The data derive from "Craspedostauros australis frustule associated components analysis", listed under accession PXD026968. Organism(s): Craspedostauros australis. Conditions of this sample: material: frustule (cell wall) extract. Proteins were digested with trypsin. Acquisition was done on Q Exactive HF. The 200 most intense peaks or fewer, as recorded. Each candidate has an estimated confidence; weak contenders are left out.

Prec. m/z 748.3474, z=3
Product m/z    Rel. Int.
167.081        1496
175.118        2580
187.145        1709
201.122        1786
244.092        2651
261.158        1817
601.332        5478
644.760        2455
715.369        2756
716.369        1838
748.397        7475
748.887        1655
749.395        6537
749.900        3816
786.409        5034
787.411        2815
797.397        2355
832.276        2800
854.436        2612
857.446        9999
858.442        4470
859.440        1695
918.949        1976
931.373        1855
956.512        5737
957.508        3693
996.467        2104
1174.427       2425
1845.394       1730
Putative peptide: M(ox)YEDNYVDQLVAANPELSR 0.90
Intensity explained: 58%
Backbone bonds with an ion: 8 of 18
From protein: Acetyl-coenzyme A carboxylase carboxyl transferase subunit beta domain-containing protein (CAUS1442_LOCUS1336, A0A7R9WMA9)
Protein positions: 58-76
Observed mass: 2242.020 Da
Residues the ladder does not order: M1-Y6, V7-Q9, P15-S18
Labelled peaks:
y8 857.446
y9 956.512
y5 601.332
y7 786.409
y8 isotope 858.442
y9 isotope 957.508
y7 isotope 787.411
b6 832.276
y6 715.369
int. DQ 244.092
y1 175.118
b9 1174.427
y6 isotope 716.369
int. LS 201.122
y8 2nd isotope 859.440